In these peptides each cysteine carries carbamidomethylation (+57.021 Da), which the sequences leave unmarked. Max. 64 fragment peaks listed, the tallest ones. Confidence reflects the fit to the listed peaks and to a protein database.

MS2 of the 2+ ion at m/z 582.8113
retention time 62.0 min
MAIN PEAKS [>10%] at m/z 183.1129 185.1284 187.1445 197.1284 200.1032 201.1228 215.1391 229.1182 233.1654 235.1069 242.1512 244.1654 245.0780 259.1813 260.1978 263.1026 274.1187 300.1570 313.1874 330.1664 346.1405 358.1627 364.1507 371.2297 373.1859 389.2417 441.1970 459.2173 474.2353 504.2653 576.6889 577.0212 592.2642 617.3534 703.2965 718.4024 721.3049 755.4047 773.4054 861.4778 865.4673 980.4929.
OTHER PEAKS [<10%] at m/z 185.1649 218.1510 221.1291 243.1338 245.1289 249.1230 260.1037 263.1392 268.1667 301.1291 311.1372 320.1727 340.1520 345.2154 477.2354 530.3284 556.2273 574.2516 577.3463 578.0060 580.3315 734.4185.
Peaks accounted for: 260.1978: y2 +IK, 389.2417: y3 +E, 504.2653: y4 +D, 617.3534: y5 +L, 718.4024: y6 +T, 865.4673: y7 +F, 980.4929: y8 +D, 185.1284: b2 +AI, 300.1570: b3 +D, 371.2297: y3-18, 330.1664: internal-TLD, 340.1520: internal-LDE-18, 346.1405: internal-DFT-18, 358.1627: internal-LDE, 364.1507: internal-DFT, 477.2354: internal-IDFT
Assignment: AIDFTLDEIK
Estimated probability: 0.99
Alternative assignments: none in contention
Chemical formula: C53H85N11O18 | Monoisotopic mass: 1163.6074 Da | Error: +0.6 ppm | Share of listed intensity explained: 43% | Backbone bonds with an ion: 7 of 9 | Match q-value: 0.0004 | Neutral mass: 1163.608 Da | Peptide ends: one end was not made by the enzyme | Residues the ladder does not order: A1-I2, I9-K10

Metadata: Experimental condition: organism: Escherichia coli prey with Bdellovibrio bacteriovorus predator; strain: B. bacteriovorus HD100 Δbd0875 on E. coli S17-1; material: empty bdelloplasts enriched by Percoll gradient; genotype: predator deletion of bd0875 (MIDAS adhesin). The enzyme used for digestion was trypsin. Instrument used: Q Exactive. Fragmentation used: HCD.